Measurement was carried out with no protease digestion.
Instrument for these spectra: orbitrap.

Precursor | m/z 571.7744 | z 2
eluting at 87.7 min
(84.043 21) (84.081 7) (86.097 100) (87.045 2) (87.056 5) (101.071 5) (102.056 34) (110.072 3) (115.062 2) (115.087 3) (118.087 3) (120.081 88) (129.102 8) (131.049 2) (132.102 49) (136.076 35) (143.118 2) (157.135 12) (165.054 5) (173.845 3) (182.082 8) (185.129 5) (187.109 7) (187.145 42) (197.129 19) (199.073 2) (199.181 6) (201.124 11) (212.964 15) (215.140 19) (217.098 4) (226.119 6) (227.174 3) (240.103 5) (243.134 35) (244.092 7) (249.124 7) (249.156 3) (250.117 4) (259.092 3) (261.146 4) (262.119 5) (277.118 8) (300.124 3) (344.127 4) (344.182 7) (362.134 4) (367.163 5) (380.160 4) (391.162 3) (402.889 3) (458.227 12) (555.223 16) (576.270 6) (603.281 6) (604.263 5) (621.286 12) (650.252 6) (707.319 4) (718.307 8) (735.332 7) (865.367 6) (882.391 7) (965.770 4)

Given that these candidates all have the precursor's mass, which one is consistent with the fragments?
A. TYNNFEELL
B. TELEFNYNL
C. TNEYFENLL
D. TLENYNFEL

Candidate D. Number of matched b and y ions: 1 for A, 2 for B, 1 for C and 8 for D.

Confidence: 99%
Annotated peaks: y1 (132.102); y2 (261.146); b2 (215.140); b3 (344.182); b4 (458.227); b5 (621.286); b6 (735.332); b7 (882.391); y2-H2O (243.134); b2-H2O (197.129); b5-H2O (603.281); b5-NH3 (604.263); b6-NH3 (718.307); b7-NH3 (865.367); a2 (187.145); internal-EN (244.092); internal-FE-CO (249.124); internal-NF (262.119); internal-FE (277.118); internal-NFE (391.162); imm. L/I (86.097); imm. N (87.056); imm. E (102.056); imm. F (120.081); imm. Y (136.076)